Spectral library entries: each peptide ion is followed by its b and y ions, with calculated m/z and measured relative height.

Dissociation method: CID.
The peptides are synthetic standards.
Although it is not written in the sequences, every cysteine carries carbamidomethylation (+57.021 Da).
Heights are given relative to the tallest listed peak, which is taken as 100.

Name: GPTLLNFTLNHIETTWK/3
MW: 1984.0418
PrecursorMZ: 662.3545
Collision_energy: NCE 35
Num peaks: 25
256.1292 6 b3
333.1921 2 y2
369.2133 8 b4
389.2107 1 y6(2+)
434.2398 2 y3
482.2973 9 b5
535.2875 6 y4
571.3036 19 y9(2+)
596.3402 11 b6
621.8275 25 y10(2+)
664.3301 1 y5
695.3617 31 y11(2+)
725.8881 5 b13(2+)
743.4086 13 b7
752.3832 100 y12(2+)
776.4119 4 b14(2+)
777.4141 7 y6
865.4672 64 y14(2+)
914.4730 2 y7
915.9911 56 y15(2+)
957.5404 3 b9
1028.5160 1 y8
1071.5834 1 b10
1141.6000 1 y9
1208.6422 1 b11

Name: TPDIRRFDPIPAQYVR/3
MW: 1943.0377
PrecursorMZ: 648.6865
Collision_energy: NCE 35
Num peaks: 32
199.1077 1 b2
219.1290 1 y3(2+)
274.1874 1 y2
292.1635 1 b5(2+)
314.1347 1 b3
367.2032 1 y6(2+)
370.2141 1 b6(2+)
427.2187 1 b4
437.2507 1 y3
443.7483 1 b7(2+)
472.2716 1 y8(2+)
501.2618 100 b8(2+)
549.7881 1 b9(2+)
565.3093 1 y4
603.3193 1 y10(2+)
606.3302 2 b10(2+)
636.3464 1 y5
690.3751 1 b12(2+)
733.3992 2 y6
739.4210 1 b6
754.4044 1 b13(2+)
759.4204 1 y12(2+)
815.9625 1 y13(2+)
835.9361 1 b14(2+)
846.4832 1 y7
873.4759 1 y14(2+)
885.4703 1 b15(2+)
943.5359 51 y8
1001.5163 1 b8
1058.5629 1 y9
1098.5691 1 b9
1211.6531 1 b10

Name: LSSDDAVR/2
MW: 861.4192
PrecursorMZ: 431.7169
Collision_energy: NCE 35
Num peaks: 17
175.1190 13 y1
201.1234 32 b2
230.6293 1 y4(2+)
274.1874 5 y2
288.1428 2 y5(2+)
288.1554 2 b3
331.6588 6 y6(2+)
345.2245 10 y3
375.1748 3 y7(2+)
403.1823 10 b4
460.2514 20 y4
518.2093 5 b5
575.2784 10 y5
589.2464 2 b6
662.3104 100 y6
688.3148 3 b7
749.3424 22 y7

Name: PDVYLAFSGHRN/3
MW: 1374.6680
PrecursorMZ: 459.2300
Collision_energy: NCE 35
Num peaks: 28
145.0846 1 y2(2+)
213.0870 29 b2
213.6140 29 y3(2+)
242.1248 6 y4(2+)
285.6408 20 y5(2+)
289.1619 6 y2
312.1554 13 b3
359.1750 34 y6(2+)
394.6935 14 y7(2+)
426.2208 11 y3
451.2356 3 y8(2+)
475.2187 9 b4
483.2422 34 y4
544.2640 5 b10(2+)
570.2743 52 y5
582.3015 68 y10(2+)
588.3028 17 b5
622.3146 4 b11(2+)
639.8149 100 y11(2+)
659.3399 45 b6
717.3427 20 y6
788.3798 10 y7
806.4083 8 b7
893.4404 1 b8
901.4639 3 y8
950.4618 1 b9
1064.5272 1 y9
1087.5208 1 b10

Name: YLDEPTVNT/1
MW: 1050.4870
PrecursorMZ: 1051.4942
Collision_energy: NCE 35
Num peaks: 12
333.1768 1 y3
392.1816 3 b3
434.2245 1 y4
521.2242 7 b4
531.2773 79 y5
618.2770 3 b5
660.3199 6 y6
719.3246 10 b6
775.3469 4 y7
818.3931 100 b7
888.4309 2 y8
932.4360 39 b8

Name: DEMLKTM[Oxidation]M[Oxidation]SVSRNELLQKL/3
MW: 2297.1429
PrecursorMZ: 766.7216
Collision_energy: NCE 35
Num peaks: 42
245.0768 1 b2
251.1734 1 y4(2+)
260.1969 1 y2
309.1518 1 b5(2+)
372.2367 1 y6(2+)
376.1173 6 b3
388.2554 1 y3
429.2582 1 y7(2+)
433.1933 1 b7(2+)
501.3395 1 y4
507.3087 1 y8(2+)
550.2271 1 b9(2+)
600.3589 1 y10(2+)
614.4236 2 y5
617.2963 1 b5
643.2773 2 b11(2+)
717.3927 13 y12(2+)
718.3440 3 b6
721.3278 1 b12(2+)
743.4662 3 y6
778.3493 1 b13(2+)
790.9104 1 y13(2+)
841.4342 2 y14(2+)
857.5091 6 y7
899.4126 5 b15(2+)
905.4817 3 y15(2+)
955.9547 4 b16(2+)
962.0237 100 y16(2+)
1012.4148 1 b8
1013.6102 1 y8
1019.9839 14 b17(2+)
1027.5439 4 y17(2+)
1084.0314 2 b18(2+)
1099.4468 1 b9
1100.6422 1 y9
1198.5153 1 b10
1199.7107 1 y10
1285.5472 1 b11
1286.7427 1 y11
1441.6484 1 b12
1684.7339 1 b14
1797.8180 1 b15

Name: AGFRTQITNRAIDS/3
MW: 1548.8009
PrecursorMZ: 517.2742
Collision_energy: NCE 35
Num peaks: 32
221.0768 15 y2
267.1452 1 b5(2+)
276.1343 1 b3
281.1532 1 y5(2+)
331.1745 5 b6(2+)
334.1609 2 y3
338.1747 1 y6(2+)
387.7165 15 b7(2+)
388.6985 7 y7(2+)
405.1980 2 y4
432.2354 2 b4
438.2403 12 b8(2+)
445.2405 3 y8(2+)
495.2618 2 b9(2+)
509.2698 2 y9(2+)
533.2831 1 b5
559.7936 1 y10(2+)
561.2991 2 y5
573.3123 10 b10(2+)
608.8309 14 b11(2+)
637.8442 2 y11(2+)
661.3416 9 b6
665.3729 88 b12(2+)
675.3420 13 y6
711.3784 13 y12(2+)
722.8864 100 b13(2+)
739.8892 5 y13(2+)
774.4257 6 b7
776.3897 18 y7
875.4734 1 b8
889.4738 3 y8
1017.5323 1 y9

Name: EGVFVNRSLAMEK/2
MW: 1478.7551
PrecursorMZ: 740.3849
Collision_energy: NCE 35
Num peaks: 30
276.1554 14 y2
286.1397 4 b3
407.1959 20 y3
433.2082 5 b4
445.2299 1 b8(2+)
478.2330 24 y4
501.7720 1 b9(2+)
524.2844 5 y9(2+)
532.2766 2 b5
537.2905 7 b10(2+)
591.3171 7 y5
597.8186 40 y10(2+)
602.8108 4 b11(2+)
646.3195 3 b6
647.3528 13 y11(2+)
667.3321 9 b12(2+)
675.8635 100 y12(2+)
678.3491 11 y6
802.4206 13 b7
834.4502 9 y7
889.4526 6 b8
948.4931 33 y8
1002.5367 30 b9
1047.5615 18 y9
1073.5739 57 b10
1194.6300 16 y10
1204.6143 56 b11
1293.6984 1 y11
1333.6569 49 b12
1350.7198 1 y12

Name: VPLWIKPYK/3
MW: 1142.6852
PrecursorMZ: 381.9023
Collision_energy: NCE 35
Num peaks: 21
147.1128 1 y1
197.1284 1 b2
204.1181 1 y3(2+)
268.1656 1 y4(2+)
310.1761 1 y2
310.2125 1 b3
324.7076 1 y5(2+)
407.2289 1 y3
417.7473 1 y6(2+)
417.7654 1 b7(2+)
474.2893 9 y7(2+)
496.2918 1 b4
499.2971 1 b8(2+)
522.8157 100 y8(2+)
535.3239 1 y4
609.3759 1 b5
648.4079 1 y5
737.4709 1 b6
834.4872 1 y6
834.5236 1 b7
947.5713 1 y7

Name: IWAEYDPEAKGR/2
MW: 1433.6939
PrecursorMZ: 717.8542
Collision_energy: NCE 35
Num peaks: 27
232.1404 2 y2
300.1707 17 b2
329.1876 6 y6(2+)
360.2354 3 y3
371.2078 9 b3
431.2725 8 y4
468.2327 2 y8(2+)
500.2504 7 b4
532.7540 2 y9(2+)
560.3151 1 y5
568.2725 36 y10(2+)
602.2877 1 b10(2+)
630.7984 1 b11(2+)
657.3679 100 y6
661.3122 29 y11(2+)
663.3137 6 b5
772.3948 26 y7
778.3406 22 b6
875.3934 1 b7
935.4581 31 y8
1004.4360 4 b8
1064.5007 19 y9
1075.4731 3 b9
1135.5378 47 y10
1203.5681 2 b10
1260.5895 1 b11
1321.6172 1 y11

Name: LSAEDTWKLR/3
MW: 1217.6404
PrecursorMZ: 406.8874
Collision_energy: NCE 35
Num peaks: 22
175.1190 1 y1
201.1234 9 b2
272.1605 1 b3
288.2030 1 y2
301.6923 1 y4(2+)
352.2161 5 y5(2+)
401.2031 1 b4
409.7296 1 y6(2+)
416.2980 1 y3
466.2296 1 b8(2+)
474.2509 4 y7(2+)
509.7694 100 y8(2+)
516.2300 1 b5
522.7717 1 b9(2+)
553.2855 51 y9(2+)
602.3773 1 y4
617.2777 1 b6
703.4250 1 y5
803.3570 1 b7
818.4519 1 y6
931.4520 1 b8
947.4945 1 y7

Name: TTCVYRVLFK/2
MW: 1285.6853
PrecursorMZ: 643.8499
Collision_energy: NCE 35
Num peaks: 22
203.1026 4 b2
294.1812 34 y2
363.1333 3 b3
391.1867 3 b6(2+)
407.2653 10 y3
413.2527 1 y6(2+)
440.7209 3 b7(2+)
462.2017 4 b4
497.2629 9 b8(2+)
506.3337 12 y4
542.8022 96 y8(2+)
593.3260 27 y9(2+)
625.2650 10 b5
662.4348 17 y5
781.3661 18 b6
825.4981 43 y6
880.4346 23 b7
924.5665 26 y7
993.5186 100 b8
1084.5972 31 y8
1140.5870 64 b9
1185.6449 1 y9